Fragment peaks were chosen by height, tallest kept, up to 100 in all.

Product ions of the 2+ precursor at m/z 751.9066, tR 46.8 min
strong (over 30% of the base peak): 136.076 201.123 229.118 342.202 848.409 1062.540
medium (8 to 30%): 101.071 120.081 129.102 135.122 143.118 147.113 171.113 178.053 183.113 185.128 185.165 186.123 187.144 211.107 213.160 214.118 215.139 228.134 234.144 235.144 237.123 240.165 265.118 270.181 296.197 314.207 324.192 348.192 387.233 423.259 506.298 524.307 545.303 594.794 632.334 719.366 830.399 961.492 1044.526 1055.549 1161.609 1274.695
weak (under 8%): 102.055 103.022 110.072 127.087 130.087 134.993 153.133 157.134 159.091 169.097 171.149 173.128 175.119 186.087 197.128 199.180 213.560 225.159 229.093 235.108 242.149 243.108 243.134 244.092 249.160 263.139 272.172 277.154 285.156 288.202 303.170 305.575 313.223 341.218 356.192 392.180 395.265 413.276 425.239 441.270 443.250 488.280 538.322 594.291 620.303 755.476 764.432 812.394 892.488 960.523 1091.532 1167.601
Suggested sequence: EVLVTIESSGTFSK[Label:13C(6)]
Reliability: 0.99
Chemical formula: C60[13C]6H109N15O24
Calculated mass: 1501.7971 Da
Error: +1.0 ppm
Intensity explained: 56%
Backbone bonds with an ion: 12 of 13
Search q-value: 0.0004
Protein match: Pregnancy zone protein (Pzp, Q61838)
Location: 1293-1306
Protein's organism: Mus musculus
Precursor neutral mass: 1501.799 Da
Stretches of unproven order: E1-V2
Fragment assignments: 102.055 = a1+; 120.081 = immonium F; 135.122 = y1-H2O+; 153.133 = y1+; 185.165 = VL-CO internal; 187.144 = TI-CO internal; 197.128 = TI-H2O internal; 201.123 = a2+; 211.107 = b2-H2O+; 213.160 = VL internal; 215.139 = TI internal; 229.118 = b2+; 235.108 = FS internal; 240.165 = y2+; 243.134 = IE internal; 314.207 = a3+; 324.192 = b3-H2O+; 342.202 = b3+; 387.233 = y3+; 413.276 = a4+; 423.259 = b4-H2O+; 441.270 = b4+; 443.250 = VTIE internal; 488.280 = y4+; 524.307 = b5-H2O+; 545.303 = y5+; 632.334 = y6+; 719.366 = y7+; 830.399 = y8-H2O+; 848.409 = y8+; 961.492 = y9+; 1044.526 = y10-H2O+; 1062.540 = y10+; 1161.609 = y11+; 1274.695 = y12+

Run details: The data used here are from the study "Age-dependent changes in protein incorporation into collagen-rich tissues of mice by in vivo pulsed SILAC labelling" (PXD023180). This one is from Mus musculus. The sample: treatment: pulsed SILAC heavy lysine diet. Peptides were produced with trypsin as the protease. Fragmentation was carried out by HCD.